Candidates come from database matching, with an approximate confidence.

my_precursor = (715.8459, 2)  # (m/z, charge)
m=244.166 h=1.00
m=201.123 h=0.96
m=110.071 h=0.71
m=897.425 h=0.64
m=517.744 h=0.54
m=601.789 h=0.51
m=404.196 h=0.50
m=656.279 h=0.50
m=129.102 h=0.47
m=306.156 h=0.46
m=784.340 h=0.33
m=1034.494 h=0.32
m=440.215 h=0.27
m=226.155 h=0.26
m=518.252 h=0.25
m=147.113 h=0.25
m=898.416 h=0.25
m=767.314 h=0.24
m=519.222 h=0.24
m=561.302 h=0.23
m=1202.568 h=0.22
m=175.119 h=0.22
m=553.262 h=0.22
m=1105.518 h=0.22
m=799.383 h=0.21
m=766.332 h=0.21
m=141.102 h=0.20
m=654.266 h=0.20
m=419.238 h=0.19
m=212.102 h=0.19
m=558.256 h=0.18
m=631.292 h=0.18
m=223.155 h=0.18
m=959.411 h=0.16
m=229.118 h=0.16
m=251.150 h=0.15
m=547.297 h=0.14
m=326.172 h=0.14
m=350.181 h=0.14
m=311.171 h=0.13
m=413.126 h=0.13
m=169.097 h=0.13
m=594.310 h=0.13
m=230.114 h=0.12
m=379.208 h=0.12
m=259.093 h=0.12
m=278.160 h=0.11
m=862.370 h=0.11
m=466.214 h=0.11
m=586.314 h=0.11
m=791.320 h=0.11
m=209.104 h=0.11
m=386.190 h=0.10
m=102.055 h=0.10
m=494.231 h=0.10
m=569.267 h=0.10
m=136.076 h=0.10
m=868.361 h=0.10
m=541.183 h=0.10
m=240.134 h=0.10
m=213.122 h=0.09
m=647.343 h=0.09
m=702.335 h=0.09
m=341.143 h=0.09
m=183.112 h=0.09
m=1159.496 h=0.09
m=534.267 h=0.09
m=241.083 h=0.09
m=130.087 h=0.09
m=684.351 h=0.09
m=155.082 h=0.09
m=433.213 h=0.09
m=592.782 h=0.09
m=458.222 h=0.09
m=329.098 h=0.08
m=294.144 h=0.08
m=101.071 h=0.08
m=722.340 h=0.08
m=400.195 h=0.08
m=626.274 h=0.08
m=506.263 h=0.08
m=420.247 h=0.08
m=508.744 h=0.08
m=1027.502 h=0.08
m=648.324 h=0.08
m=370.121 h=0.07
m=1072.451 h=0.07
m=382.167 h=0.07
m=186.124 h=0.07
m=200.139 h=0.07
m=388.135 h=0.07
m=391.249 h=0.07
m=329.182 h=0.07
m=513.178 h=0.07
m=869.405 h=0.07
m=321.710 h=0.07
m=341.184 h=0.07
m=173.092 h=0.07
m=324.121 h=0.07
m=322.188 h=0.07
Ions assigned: 147.113 -> y1, 244.166 -> y2, 404.196 -> y3, 519.222 -> y4, 656.279 -> y5, 784.340 -> y6, 897.425 -> y7, 1034.494 -> y8, 517.744 -> y8^2, 1105.518 -> y9, 553.262 -> y9^2, 1202.568 -> y10, 601.789 -> y10^2, 229.118 -> b2, 326.172 -> b3, 534.267 -> b5, 647.343 -> b6, 1027.502 -> b9, 129.102 -> y1-18, 130.087 -> y1-17, 226.155 -> y2-18, 766.332 -> y6-18, 767.314 -> y6-17, 440.215 -> y7-18^2, 508.744 -> y8-18^2, 592.782 -> y10-18^2, 379.208 -> b7-18^2, 201.123 -> a2, 141.102 -> int. PA-28, 169.097 -> int. PA, 209.104 -> int. AH, 223.155 -> int. HL-28, 251.150 -> int. HL, 306.156 -> int. PAH, 322.188 -> int. AHL, 413.126 -> int. HDC(cam), 419.238 -> int. LPAH, 541.183 -> int. QHDC(cam), 547.297 -> int. PAHLQ, 101.071 -> Q immonium, 110.071 -> H immonium
Sequences that fit:
  DLPAHLQHDC(cam)PK | 99%
Formula: C61H95N19O19S
Matched intensity: 64%
Bond coverage: 10 of 11

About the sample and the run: Sample conditions: run type: standard. The experiment used HCD for fragmentation. The sample consists of synthetic peptides.